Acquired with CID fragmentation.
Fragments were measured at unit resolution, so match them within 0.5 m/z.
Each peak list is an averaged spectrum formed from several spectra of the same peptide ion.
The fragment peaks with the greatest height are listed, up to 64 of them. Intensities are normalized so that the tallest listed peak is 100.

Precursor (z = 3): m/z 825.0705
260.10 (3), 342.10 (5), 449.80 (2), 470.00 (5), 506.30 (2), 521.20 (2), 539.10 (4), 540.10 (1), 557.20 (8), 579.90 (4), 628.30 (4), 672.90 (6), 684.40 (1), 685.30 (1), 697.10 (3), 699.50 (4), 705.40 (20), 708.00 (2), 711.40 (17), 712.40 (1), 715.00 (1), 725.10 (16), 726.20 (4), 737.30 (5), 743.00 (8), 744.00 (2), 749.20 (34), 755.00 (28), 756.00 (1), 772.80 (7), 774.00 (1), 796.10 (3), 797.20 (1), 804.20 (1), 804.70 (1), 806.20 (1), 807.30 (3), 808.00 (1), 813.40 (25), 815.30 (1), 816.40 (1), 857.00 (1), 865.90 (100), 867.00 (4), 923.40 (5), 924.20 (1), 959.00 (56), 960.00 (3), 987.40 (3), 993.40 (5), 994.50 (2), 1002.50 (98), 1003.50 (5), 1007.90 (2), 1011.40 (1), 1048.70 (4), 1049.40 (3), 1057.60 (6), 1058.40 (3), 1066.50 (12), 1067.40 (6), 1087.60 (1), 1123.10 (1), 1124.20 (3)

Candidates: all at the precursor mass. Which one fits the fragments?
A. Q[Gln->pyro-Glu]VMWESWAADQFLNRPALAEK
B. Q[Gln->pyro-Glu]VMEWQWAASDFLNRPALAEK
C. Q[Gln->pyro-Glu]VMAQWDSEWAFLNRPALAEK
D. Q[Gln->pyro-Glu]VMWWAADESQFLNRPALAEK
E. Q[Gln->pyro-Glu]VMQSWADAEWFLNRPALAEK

Q[Gln->pyro-Glu]VMQSWADAEWFLNRPALAEK, choice E.

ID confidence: confident
Peaks accounted for: 865.90 y15++ | 1002.50 y17++ | 959.00 y16++ | 749.20 y19-H2O+++ | 755.00 y19+++ | 705.40 y18-H2O+++ | 711.40 y18+++ | 725.10 b6-H2O+ | 1066.50 y18++ | 557.20 b5+ | 772.80 y13++ | 672.90 y11++ | 923.40 b15++ | 470.00 b4+ | 737.30 y12++ | 342.10 b3+ | 579.90 y10++ | 628.30 y6+ | 539.10 b5-H2O+ | 449.80 y8++ | 540.10 b5-H2O+ 13C